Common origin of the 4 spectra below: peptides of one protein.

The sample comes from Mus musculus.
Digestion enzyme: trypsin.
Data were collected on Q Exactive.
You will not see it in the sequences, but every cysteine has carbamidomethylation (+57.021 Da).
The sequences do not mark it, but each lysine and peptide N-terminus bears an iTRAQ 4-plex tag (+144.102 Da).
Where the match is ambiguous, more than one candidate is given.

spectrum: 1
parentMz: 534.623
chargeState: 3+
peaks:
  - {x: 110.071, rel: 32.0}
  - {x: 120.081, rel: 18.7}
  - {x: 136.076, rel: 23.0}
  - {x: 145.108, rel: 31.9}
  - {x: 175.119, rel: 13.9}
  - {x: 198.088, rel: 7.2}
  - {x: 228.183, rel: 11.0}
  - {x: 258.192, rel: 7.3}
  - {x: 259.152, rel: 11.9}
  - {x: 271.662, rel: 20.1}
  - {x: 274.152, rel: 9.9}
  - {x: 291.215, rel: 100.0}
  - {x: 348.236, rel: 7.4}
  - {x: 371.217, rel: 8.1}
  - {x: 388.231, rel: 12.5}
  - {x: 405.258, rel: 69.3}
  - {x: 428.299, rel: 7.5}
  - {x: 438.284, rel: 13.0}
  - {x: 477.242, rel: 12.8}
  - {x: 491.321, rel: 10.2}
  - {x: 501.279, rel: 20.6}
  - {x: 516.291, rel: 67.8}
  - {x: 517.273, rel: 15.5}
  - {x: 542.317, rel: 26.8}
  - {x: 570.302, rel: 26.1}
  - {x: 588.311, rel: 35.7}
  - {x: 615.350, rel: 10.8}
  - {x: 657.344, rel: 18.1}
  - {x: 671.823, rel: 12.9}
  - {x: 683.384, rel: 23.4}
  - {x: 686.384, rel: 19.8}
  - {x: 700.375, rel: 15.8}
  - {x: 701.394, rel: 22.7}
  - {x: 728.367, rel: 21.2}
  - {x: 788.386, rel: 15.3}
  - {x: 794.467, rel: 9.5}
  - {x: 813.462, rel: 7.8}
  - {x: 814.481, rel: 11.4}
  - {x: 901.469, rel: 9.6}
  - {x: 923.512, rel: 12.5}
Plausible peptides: {"NLESLLMDHNK": 0.99}
Fragment annotation: 110.071 [Imm-H]; 145.108 [whole tag]; 259.152 [b1]; 271.662 [y3^2+]; 291.215 [y1]; 388.231 [y2-NH3]; 405.258 [y2]; 501.279 [b3]; 542.317 [y3]; 570.302 [b4-H2O]; 588.311 [b4]; 657.344 [y4]; 683.384 [b5-H2O]; 701.394 [b5]; 788.386 [y5]; 814.481 [b6]; 901.469 [y6]

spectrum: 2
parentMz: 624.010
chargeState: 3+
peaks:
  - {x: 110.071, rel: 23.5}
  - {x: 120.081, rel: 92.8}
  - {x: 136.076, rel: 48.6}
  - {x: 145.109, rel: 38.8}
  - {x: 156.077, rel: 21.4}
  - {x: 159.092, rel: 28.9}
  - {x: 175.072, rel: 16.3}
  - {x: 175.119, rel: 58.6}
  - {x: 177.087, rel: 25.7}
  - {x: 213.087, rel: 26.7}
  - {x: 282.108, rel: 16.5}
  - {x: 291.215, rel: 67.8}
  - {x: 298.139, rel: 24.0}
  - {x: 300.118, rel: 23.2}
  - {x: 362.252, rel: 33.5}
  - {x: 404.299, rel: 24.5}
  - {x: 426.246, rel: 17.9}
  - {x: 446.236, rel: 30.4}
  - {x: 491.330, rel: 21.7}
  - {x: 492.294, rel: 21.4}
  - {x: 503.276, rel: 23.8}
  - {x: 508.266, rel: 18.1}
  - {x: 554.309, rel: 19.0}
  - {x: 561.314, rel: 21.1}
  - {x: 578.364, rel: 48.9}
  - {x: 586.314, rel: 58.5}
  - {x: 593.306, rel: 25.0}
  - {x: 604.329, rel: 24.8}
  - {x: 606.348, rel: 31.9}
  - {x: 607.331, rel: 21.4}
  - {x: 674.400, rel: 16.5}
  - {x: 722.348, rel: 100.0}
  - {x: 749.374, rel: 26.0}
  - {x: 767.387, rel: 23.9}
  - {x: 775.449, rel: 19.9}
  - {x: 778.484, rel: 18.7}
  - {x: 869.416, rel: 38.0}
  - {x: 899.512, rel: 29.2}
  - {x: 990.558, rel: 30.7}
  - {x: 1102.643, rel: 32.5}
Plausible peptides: {"NMLTYIPDSLSSLK": 0.99}
Fragment annotation: 136.076 [Imm-Y]; 145.109 [whole tag]; 282.108 [internal-PDS-H2O]; 291.215 [y1]; 300.118 [internal-PDS]; 404.299 [y2]; 491.330 [y3]; 503.276 [b3]; 578.364 [y4]; 586.314 [b4-H2O]; 604.329 [b4]; 749.374 [b5-H2O]; 767.387 [b5]; 778.484 [y6]; 990.558 [y8]

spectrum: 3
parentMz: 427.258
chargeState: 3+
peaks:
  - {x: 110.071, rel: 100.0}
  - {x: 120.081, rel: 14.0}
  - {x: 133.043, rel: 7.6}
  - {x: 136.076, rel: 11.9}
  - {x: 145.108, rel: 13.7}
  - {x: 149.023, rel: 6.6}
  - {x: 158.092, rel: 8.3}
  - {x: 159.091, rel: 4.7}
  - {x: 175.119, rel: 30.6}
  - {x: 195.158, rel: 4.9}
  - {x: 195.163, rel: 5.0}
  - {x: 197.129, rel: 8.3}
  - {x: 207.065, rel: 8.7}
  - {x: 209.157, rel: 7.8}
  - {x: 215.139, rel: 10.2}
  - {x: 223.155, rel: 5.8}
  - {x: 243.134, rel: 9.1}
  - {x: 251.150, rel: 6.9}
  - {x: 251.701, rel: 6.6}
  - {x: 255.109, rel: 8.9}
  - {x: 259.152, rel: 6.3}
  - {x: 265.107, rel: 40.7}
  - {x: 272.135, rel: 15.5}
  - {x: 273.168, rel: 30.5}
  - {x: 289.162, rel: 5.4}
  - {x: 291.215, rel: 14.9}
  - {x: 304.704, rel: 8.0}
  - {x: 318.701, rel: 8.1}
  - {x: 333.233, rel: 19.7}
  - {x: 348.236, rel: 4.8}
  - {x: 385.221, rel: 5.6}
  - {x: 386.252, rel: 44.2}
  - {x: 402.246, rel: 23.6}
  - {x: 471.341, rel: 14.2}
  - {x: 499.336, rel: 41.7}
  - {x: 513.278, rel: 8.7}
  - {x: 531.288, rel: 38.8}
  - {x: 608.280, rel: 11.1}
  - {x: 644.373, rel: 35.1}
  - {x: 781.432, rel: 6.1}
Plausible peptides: {"QLLHLELNR": 0.99}
Fragment annotation: 110.071 [Imm-H]; 145.108 [whole tag]; 158.092 [y1-NH3]; 175.119 [y1]; 215.139 [internal-LE-CO]; 223.155 [internal-LH-CO]; 243.134 [internal-LE]; 251.150 [internal-LH]; 272.135 [y2-NH3]; 273.168 [b1]; 289.162 [y2]; 318.701 [b4^2+]; 385.221 [y3-NH3]; 386.252 [b2]; 402.246 [y3]; 471.341 [a3]; 499.336 [b3]; 513.278 [y4-H2O]; 531.288 [y4]; 644.373 [y5]; 781.432 [y6]

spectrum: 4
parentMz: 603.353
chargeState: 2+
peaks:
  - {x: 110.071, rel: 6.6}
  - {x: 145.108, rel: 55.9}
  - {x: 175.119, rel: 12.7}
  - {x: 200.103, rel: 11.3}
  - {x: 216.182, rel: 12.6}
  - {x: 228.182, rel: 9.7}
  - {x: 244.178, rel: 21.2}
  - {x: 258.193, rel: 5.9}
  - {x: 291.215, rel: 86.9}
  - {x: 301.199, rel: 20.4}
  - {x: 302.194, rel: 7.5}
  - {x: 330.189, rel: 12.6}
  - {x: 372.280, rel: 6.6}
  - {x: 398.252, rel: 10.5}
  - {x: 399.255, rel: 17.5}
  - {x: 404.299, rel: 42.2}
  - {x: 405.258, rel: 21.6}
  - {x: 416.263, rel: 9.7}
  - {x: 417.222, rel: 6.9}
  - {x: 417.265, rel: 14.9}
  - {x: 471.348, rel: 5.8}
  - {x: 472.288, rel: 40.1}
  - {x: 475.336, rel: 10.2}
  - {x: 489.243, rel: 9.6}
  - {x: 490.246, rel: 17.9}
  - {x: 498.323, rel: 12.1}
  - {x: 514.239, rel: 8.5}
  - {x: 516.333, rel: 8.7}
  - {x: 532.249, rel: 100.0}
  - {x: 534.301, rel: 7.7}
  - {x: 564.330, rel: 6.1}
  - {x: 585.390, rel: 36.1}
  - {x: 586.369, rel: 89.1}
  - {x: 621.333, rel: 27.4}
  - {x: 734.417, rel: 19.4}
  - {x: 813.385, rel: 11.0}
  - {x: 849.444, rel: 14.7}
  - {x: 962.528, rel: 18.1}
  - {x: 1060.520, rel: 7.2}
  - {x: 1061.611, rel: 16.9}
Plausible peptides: {"VLDISENK": 0.99}
Fragment annotation: 145.108 [whole tag]; 216.182 [a1]; 244.178 [b1]; 291.215 [y1]; 405.258 [y2]; 472.288 [b3]; 534.301 [y3]; 621.333 [y4]; 734.417 [y5]; 849.444 [y6]; 962.528 [y7]

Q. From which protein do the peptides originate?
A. Leucine-rich repeat and death domain-containing protein 1 (Lrrd1, Q8C0R9).

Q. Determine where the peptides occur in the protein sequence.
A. NMLTYIPDSLSSLK (261-274), NLESLLMDHNK (321-331), QLLHLELNR (505-513), VLDISENK (577-584).

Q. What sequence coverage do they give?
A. They cover 5% of the protein, 42 of its 853 residues.